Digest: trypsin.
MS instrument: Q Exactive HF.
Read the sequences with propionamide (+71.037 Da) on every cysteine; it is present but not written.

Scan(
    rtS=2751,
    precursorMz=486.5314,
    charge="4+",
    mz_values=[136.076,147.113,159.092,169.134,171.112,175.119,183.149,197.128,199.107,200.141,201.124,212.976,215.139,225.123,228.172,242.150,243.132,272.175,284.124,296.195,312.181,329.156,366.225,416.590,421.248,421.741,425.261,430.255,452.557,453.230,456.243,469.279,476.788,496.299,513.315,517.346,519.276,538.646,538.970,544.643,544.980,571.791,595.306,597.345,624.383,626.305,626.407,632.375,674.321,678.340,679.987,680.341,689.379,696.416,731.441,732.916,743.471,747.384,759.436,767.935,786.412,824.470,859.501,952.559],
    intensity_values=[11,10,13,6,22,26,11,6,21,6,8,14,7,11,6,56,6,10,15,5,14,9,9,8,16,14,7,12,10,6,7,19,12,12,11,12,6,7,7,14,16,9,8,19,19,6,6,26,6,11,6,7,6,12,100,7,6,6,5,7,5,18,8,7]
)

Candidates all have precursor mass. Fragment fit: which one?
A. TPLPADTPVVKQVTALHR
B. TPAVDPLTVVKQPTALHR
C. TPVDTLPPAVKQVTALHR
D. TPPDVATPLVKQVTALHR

The peptide is TPLPADTPVVKQVTALHR (A).

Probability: 99%
Explained peaks: 171.112 (a2) | 175.119 (y1) | 199.107 (b2) | 284.124 (internal-PAD) | 296.195 (internal-PVV) | 312.181 (y2) | 416.590 (y11(3+)) | 425.261 (y3) | 476.788 (y8(2+)) | 496.299 (y4) | 544.643 (y15(3+)) | 544.980 (y15(3+) M+1) | 595.306 (b6) | 597.345 (y5) | 624.383 (y11(2+)) | 678.340 (b7-H2O) | 696.416 (y6) | 759.436 (y14-NH3(2+)) | 767.935 (y14(2+)) | 824.470 (y7) | 952.559 (y8)